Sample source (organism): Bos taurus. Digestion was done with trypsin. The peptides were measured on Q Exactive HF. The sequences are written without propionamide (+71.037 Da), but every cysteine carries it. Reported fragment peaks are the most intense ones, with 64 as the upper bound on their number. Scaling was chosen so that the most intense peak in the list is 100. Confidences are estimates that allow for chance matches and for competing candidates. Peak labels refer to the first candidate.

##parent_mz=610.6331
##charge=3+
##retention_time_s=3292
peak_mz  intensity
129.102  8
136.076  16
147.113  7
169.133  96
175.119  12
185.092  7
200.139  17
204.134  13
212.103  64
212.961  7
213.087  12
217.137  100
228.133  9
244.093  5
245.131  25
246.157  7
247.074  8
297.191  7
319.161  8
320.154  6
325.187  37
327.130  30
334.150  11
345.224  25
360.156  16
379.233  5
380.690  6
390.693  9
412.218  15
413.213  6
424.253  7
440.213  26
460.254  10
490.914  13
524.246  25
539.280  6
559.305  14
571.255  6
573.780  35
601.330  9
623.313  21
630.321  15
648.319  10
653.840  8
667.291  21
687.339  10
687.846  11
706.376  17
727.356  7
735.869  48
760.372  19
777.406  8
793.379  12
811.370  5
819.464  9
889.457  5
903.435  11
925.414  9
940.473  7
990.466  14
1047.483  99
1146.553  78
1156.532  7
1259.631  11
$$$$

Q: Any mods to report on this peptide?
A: Yes, it carries methylation on E10.

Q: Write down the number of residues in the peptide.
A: 16 amino acid residues.

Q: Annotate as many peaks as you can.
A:
- y1, 175.119
- y2, 246.157
- y3, 345.224
- y4, 460.254
- y5, 623.313
- y6, 760.372
- y6++, 380.690
- y7, 903.435
- y8, 990.466
- y9, 1047.483
- y9++, 524.246
- y10, 1146.553
- y10++, 573.780
- y11, 1259.631
- y11++, 630.321
- y12++, 687.339
- y13++, 735.869
- y13+++, 490.914
- y14++, 793.379
- b2, 245.131
- b3, 360.156
- b5, 571.255
- y13-NH3++, 727.356
- a2, 217.137
- internal DP-CO, 185.092
- internal NI-CO, 200.139
- internal PN, 212.103
- internal DP, 213.087
- internal NI, 228.133
- internal MD, 247.074
- internal PNI, 325.187
- internal DPN, 327.130
- internal PNIV, 424.253
- internal DPNI, 440.213
- imm. Y, 136.076
- y12++ isotope, 687.846

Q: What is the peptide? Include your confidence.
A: IMDPNIVGSE[+14.0157]HYDVAR
Certainty: high, 90%